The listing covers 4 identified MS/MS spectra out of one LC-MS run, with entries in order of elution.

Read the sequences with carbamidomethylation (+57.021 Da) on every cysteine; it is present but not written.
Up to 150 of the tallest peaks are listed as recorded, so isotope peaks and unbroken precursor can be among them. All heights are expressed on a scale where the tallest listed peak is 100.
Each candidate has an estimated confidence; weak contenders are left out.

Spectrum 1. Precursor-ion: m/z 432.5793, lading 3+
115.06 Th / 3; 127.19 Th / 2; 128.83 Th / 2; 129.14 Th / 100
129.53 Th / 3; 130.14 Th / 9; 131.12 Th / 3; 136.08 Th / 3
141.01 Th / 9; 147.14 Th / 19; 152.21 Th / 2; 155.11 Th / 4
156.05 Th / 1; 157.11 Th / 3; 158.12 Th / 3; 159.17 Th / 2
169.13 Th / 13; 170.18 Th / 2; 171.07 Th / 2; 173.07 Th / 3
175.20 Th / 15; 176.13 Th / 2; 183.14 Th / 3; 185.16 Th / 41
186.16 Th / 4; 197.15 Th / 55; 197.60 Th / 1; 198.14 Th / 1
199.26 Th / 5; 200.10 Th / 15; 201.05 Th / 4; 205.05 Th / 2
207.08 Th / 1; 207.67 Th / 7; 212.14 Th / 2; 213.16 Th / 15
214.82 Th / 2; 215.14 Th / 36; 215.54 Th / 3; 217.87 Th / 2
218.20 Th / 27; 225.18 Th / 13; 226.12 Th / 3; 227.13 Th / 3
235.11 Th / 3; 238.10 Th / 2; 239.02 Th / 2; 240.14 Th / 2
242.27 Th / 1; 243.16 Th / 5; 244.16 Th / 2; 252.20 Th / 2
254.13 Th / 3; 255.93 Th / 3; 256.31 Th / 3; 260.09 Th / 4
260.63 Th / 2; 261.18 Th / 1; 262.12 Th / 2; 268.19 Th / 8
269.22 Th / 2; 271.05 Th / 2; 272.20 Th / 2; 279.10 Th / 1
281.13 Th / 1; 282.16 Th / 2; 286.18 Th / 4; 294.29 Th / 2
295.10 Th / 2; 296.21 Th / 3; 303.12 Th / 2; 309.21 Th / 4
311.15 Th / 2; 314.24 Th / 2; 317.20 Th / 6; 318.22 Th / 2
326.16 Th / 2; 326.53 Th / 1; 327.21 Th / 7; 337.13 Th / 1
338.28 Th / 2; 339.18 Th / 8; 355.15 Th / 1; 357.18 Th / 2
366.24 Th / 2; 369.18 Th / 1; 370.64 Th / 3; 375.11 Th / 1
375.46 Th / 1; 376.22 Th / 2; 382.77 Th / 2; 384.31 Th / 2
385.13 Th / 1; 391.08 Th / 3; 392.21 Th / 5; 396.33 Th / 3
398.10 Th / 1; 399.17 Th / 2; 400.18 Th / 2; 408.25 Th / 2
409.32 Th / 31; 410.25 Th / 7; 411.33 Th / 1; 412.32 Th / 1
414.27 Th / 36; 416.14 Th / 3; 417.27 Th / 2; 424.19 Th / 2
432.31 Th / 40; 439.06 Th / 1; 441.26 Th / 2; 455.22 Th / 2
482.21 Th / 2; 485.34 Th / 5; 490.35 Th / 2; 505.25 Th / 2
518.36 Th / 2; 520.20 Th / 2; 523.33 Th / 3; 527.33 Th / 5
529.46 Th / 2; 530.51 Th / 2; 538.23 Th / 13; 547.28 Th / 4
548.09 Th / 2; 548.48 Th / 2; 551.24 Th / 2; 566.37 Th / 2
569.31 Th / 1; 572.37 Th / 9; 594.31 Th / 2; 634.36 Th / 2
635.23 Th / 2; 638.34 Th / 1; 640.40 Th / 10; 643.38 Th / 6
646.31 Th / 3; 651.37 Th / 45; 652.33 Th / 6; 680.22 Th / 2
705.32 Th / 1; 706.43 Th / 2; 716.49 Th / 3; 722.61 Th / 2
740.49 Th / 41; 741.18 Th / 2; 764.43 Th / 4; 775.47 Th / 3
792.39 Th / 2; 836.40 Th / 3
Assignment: ELGGAKPASAPVAK (high)
Chemical formula: C57H98N16O18
Taxon: Prymnesium parvum
Labelled peaks: [(129.14, "y1-H2O"), (147.14, "y1"), (200.10, "y2-H2O"), (215.14, "a2"), (218.20, "y2"), (225.18, "b2-H2O"), (243.16, "b2"), (272.20, "a3"), (317.20, "y3"), (339.18, "b4-H2O"), (414.27, "y4"), (485.34, "y5"), (538.23, "b6-H2O"), (572.37, "y6"), (643.38, "y7"), (740.49, "y8")]

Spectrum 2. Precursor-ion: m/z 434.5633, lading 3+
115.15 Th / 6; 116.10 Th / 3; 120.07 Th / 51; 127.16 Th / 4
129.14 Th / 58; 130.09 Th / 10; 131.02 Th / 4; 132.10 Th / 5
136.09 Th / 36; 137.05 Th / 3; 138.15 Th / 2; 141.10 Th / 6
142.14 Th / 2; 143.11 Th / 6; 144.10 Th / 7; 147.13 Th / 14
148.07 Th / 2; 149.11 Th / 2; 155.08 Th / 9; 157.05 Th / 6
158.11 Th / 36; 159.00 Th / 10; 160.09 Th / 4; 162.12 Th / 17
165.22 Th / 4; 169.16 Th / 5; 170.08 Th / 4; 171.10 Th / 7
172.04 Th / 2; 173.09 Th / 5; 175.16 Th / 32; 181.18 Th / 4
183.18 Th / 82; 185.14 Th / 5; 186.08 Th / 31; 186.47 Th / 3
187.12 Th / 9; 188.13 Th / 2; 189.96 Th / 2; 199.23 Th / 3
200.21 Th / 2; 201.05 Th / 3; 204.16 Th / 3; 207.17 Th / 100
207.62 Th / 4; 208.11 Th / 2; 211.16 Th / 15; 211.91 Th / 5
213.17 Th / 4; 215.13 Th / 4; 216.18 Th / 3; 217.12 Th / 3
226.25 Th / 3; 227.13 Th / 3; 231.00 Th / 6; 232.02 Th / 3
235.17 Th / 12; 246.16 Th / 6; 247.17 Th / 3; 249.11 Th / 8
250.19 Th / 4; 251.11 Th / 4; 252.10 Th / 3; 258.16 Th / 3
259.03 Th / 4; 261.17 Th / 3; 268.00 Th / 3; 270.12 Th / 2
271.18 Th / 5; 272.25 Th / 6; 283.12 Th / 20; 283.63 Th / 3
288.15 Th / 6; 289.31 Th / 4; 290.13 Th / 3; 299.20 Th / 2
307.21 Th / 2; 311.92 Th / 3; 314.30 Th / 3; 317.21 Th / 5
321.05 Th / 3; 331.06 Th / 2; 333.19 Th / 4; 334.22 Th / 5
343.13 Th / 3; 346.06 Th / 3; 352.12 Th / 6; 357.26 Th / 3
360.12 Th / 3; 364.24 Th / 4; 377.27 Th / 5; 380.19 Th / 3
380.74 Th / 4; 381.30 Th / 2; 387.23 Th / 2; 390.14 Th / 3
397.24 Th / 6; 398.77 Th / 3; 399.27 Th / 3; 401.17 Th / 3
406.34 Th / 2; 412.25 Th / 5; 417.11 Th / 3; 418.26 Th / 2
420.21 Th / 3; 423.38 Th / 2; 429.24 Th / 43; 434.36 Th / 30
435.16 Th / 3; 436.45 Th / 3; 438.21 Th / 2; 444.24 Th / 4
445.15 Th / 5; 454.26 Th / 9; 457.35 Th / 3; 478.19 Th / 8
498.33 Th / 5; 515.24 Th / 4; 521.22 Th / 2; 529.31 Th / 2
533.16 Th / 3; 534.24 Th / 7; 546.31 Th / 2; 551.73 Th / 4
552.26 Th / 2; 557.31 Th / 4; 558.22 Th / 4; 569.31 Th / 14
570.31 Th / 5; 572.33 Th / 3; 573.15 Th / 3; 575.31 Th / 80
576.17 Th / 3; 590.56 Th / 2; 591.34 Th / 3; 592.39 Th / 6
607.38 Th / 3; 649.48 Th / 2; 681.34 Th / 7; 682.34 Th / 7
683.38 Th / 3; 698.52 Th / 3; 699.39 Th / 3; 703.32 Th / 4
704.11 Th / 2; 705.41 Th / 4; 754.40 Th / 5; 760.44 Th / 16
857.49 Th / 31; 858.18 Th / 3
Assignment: SFPIPGKPTSDR (high)
Chemical formula: C58H92N16O18
Taxon: Prymnesium parvum
Labelled peaks: [(120.07, "imm. F"), (158.11, "y1-NH3"), (175.16, "y1"), (207.17, "a2"), (235.17, "b2"), (429.24, "y8 2+"), (454.26, "b9-H2O 2+"), (575.31, "y5"), (576.17, "y5 isotope"), (760.44, "y7"), (857.49, "y8")]

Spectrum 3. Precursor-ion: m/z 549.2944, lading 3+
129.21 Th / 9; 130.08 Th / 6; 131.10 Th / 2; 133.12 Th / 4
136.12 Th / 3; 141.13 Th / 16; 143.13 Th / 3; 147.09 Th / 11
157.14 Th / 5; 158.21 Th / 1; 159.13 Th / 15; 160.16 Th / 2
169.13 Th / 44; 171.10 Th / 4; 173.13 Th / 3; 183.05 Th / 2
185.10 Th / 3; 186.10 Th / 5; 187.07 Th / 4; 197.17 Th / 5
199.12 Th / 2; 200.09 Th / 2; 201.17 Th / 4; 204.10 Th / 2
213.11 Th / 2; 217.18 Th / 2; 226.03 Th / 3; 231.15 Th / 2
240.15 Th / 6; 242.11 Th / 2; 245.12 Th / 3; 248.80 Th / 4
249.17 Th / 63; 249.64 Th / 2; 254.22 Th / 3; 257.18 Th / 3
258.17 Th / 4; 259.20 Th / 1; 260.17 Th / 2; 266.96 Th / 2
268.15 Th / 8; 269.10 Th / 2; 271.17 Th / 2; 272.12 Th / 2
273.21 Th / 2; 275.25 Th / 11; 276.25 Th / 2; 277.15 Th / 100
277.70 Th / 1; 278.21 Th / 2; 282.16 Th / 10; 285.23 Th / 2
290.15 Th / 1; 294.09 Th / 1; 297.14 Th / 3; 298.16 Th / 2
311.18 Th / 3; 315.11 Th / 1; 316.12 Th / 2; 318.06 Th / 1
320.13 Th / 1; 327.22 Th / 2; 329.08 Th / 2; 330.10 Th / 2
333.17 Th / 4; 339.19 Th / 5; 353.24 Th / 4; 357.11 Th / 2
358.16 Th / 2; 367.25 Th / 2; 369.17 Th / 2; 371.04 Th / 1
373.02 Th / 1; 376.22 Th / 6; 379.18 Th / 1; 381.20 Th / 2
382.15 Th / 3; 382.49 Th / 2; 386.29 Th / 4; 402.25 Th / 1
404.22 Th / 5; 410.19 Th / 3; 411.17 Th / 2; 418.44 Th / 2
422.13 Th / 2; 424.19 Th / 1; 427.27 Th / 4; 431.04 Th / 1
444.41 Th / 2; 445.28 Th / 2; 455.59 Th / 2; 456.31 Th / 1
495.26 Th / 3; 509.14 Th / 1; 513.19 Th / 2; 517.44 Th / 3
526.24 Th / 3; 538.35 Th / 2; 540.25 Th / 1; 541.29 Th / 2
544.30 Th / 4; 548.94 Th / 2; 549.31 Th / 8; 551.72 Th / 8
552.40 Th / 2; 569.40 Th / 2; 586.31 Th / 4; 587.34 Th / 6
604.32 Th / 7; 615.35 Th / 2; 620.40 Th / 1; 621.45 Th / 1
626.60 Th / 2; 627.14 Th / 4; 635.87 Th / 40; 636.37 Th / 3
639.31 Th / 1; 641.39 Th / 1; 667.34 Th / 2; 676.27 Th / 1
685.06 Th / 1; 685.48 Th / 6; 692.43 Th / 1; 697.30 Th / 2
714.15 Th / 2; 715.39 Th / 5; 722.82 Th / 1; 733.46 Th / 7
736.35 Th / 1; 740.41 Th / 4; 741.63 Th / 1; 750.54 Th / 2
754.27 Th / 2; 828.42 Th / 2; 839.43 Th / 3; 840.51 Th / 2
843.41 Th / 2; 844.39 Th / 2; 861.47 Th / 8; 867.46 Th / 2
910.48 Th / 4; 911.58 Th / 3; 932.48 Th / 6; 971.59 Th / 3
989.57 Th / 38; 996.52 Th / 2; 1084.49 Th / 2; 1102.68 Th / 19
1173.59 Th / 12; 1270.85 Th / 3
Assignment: FEVPAIGAQESLEKK (high)
Chemical formula: C74H120N18O24
Taxon: Prymnesium parvum
Labelled peaks: [(129.21, "y1-H2O"), (147.09, "y1"), (249.17, "a2"), (258.17, "y2-NH3"), (275.25, "y2"), (277.15, "b2"), (282.16, "y7-H2O 3+ or y7-NH3 3+"), (376.22, "b3"), (404.22, "y3"), (495.26, "y9 2+"), (517.44, "y4"), (544.30, "b5"), (604.32, "y5"), (635.87, "y12 2+"), (685.48, "y13 2+"), (715.39, "y6-H2O"), (733.46, "y6"), (861.47, "y7"), (932.48, "y8"), (989.57, "y9"), (1102.68, "y10"), (1173.59, "y11"), (1270.85, "y12")]

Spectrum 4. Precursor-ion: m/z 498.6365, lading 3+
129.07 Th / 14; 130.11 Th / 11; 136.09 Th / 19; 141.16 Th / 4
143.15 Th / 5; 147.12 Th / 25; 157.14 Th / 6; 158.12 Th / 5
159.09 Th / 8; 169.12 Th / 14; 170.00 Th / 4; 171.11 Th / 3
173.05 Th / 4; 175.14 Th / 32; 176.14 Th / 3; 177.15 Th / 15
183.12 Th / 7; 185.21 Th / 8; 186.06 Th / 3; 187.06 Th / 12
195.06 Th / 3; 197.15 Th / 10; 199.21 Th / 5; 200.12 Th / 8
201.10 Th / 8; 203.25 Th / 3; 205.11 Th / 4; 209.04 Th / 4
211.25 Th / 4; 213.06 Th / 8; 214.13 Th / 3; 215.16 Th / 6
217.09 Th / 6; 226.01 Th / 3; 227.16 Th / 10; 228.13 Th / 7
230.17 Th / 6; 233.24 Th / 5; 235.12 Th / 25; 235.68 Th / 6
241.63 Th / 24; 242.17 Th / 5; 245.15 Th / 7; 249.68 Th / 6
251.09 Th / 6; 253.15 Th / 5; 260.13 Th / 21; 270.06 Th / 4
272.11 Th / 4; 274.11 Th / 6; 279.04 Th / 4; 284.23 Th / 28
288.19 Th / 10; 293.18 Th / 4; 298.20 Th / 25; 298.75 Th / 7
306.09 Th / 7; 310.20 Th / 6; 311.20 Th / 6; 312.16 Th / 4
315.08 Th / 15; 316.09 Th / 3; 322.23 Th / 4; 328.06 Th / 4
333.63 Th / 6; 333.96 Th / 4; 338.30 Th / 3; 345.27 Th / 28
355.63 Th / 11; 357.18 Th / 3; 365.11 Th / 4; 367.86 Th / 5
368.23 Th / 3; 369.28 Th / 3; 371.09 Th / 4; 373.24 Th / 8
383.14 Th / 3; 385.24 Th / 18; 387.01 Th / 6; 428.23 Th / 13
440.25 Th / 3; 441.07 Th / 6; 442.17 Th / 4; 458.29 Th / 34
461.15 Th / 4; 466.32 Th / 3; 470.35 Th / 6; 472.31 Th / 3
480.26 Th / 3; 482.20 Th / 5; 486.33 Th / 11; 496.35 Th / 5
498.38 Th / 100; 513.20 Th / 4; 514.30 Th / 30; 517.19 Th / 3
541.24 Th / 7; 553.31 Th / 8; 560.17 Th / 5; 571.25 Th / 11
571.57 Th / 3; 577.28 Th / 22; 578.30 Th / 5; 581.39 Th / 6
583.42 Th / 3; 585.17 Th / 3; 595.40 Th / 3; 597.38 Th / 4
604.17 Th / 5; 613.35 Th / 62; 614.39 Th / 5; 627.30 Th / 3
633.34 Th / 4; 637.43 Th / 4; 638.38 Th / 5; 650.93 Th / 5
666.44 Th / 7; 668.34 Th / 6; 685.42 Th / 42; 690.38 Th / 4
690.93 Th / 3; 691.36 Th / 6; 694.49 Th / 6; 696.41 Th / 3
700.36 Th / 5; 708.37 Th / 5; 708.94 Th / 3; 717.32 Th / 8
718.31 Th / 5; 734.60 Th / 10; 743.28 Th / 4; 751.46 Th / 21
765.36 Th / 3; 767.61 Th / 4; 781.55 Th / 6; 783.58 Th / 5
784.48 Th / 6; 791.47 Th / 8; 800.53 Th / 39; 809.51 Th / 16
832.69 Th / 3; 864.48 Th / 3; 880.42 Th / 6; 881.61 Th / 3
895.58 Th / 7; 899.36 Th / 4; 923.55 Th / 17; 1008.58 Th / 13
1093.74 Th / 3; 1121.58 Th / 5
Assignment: IDRLPVGEQLILK (high)
Chemical formula: C68H120N18O19
Taxon: Prymnesium parvum
Labelled peaks: [(129.07, "y1-H2O"), (147.12, "y1"), (201.10, "a2"), (242.17, "y2-H2O"), (249.68, "b4 2+"), (260.13, "y2"), (298.20, "b5 2+"), (368.23, "b3-NH3"), (373.24, "y3"), (385.24, "b3"), (470.35, "a4"), (480.26, "b4-H2O"), (486.33, "y4"), (595.40, "b5"), (597.38, "y5-NH3"), (614.39, "y5"), (690.93, "y12 2+"), (694.49, "b6"), (751.46, "b7"), (800.53, "y7"), (880.42, "b8"), (881.61, "b8 isotope"), (1008.58, "b9"), (1121.58, "b10")]

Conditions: The sample under study is from Prymnesium parvum. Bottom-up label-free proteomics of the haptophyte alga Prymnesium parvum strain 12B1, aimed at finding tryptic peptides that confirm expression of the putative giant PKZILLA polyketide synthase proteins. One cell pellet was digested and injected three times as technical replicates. Sample details: strain: 12B1; material: lyophilized cell pellet; extract: tryptic peptides (urea/SDS lysate). The protease used was trypsin. The fragmentation method was HCD, and the measurements were made on Orbitrap Fusion. MS2 resolution: low (0.5 m/z tolerance).